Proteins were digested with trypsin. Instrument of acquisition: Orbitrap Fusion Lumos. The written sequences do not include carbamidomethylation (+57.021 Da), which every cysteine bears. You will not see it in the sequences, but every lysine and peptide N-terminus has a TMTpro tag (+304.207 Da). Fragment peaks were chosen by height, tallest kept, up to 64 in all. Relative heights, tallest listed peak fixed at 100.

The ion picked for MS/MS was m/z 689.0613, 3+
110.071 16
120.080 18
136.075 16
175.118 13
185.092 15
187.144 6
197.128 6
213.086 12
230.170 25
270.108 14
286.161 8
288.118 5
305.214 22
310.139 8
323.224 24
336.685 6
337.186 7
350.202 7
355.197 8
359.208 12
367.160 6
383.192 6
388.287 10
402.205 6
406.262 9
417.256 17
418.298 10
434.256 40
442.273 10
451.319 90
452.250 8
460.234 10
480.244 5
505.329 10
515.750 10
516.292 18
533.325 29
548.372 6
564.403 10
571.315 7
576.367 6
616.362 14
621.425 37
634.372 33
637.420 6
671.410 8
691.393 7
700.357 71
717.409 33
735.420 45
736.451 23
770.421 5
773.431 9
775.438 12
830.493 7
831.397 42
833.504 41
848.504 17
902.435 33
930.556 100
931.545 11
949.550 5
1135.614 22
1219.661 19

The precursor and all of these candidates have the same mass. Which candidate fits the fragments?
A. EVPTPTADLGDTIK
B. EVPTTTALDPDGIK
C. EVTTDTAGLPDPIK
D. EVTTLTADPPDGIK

Answer: D

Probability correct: 0.99
Fragment ions: internal DP-28 at 185.092 | internal DP at 213.086 | internal PDG at 270.108 | internal TAD at 288.118 | whole tag at 305.214 | internal DPP at 310.139 | internal PPDG at 367.160 | internal PDGI at 383.192 | a1 at 406.262 | y5^2 at 417.256 | b1 at 434.256 | y1 at 451.319 | internal PPDGI at 480.244 | a2 at 505.329 | b2 at 533.325 | y2 at 564.403 | b3-18 at 616.362 | y3 at 621.425 | b3 at 634.372 | b4-18 at 717.409 | b4 at 735.420 | y4 at 736.451 | b5-18 at 830.493 | y5 at 833.504 | b5 at 848.504 | y6 at 930.556 | b6-18 at 931.545 | b6 at 949.550 | b8 at 1135.614